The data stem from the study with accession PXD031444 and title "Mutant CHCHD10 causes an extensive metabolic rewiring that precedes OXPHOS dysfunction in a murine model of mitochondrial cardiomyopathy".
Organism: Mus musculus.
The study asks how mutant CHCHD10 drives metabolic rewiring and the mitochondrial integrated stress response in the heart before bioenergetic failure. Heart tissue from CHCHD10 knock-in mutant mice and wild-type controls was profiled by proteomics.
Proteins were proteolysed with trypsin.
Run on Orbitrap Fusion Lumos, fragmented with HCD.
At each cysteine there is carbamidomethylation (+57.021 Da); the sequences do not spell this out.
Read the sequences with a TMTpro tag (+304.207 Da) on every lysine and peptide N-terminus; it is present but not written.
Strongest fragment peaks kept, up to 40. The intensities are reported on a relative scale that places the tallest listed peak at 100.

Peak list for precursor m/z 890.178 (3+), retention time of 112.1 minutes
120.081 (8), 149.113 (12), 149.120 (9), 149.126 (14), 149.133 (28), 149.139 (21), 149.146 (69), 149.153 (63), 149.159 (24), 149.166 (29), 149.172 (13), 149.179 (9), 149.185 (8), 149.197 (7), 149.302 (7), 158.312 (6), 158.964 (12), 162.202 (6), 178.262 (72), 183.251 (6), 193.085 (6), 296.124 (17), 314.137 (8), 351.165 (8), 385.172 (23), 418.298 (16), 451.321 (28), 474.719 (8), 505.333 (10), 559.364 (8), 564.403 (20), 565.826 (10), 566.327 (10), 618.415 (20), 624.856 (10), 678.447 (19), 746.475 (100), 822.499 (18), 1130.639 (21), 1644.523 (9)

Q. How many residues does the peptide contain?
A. Residues: 19.

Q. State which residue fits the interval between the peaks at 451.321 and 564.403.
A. They sit 113.082 apart, and that matches leucine or isoleucine (L/I) (residue mass 113.084).

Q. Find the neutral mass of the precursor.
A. M = (m/z − 1.00728) × 3 = 2667.512 Da.

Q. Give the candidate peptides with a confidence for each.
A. LSLQPSEAIFLDDLGSNLK [high, 99%]

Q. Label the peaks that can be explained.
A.
  120.081 immonium F
  296.124 PSE-H2O internal
  314.137 PSE internal
  385.172 PSEA internal
  418.298 b1+
  451.321 y1+
  505.333 b2+
  564.403 y2+
  618.415 b3+
  678.447 y3+
  746.475 b4+
  822.499 y5+
  1130.639 b8+